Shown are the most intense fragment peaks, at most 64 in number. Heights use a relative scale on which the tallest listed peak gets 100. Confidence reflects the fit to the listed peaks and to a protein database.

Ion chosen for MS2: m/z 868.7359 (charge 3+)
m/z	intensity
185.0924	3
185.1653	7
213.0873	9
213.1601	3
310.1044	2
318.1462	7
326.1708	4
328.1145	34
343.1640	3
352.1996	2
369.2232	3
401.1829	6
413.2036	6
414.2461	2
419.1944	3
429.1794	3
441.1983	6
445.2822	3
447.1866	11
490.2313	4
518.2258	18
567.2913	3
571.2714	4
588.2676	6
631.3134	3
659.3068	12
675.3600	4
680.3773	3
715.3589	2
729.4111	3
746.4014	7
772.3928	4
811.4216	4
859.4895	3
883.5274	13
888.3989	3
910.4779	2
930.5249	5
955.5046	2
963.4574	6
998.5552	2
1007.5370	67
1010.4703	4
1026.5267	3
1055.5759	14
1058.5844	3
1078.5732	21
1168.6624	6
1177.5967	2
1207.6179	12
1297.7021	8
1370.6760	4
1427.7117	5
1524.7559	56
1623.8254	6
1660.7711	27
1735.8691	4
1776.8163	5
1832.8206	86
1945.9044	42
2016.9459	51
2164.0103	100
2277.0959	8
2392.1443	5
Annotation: {"369.2232": "y(3) +PPR", "729.4111": "y(7)", "955.5046": "y(9) +PE", "715.3589": "y(13)++", "1660.7711": "y(15) +C[Carbamidomethyl]A", "888.3989": "y(16)++ +D", "1832.8206": "y(17) +G", "1945.9044": "y(18) +I", "2016.9459": "y(19) +A", "2164.0103": "y(20) +F", "2277.0959": "y(21) +I", "2392.1443": "y(22) +D", "213.0873": "b(2) +DP", "328.1145": "b(3) +D", "441.1983": "b(4) +I", "588.2676": "b(5) +F", "659.3068": "b(6) +A", "772.3928": "b(7) +I", "352.1996": "y(3)-NH3", "310.1044": "b(3)-H2O", "185.0924": "a(2)", "413.2036": "a(4)", "631.3134": "a(6)", "326.1708": "int(PDI)", "445.2822": "int(IFAI)"}
Leading candidate: DPDIFAIGDC[Carbamidomethyl]ASC[Carbamidomethyl]ARPEGGFVPPR (99%)
Formula: C112H170N32O36S2
Calculated mass: 2603.1897 Da
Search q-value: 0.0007

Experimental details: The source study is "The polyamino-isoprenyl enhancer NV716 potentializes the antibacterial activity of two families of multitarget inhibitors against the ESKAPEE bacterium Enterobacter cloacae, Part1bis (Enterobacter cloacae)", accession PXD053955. The sample was prepared from Enterobacter cloacae. Experimental condition: strain: ATCC 23355; material: cell lysate; extract: streptavidin enrichment of click-labelled proteins. The protease here was trypsin. Instrument: Q Exactive Plus. Fragments with a clear isotope pattern were recalculated as singly charged ions.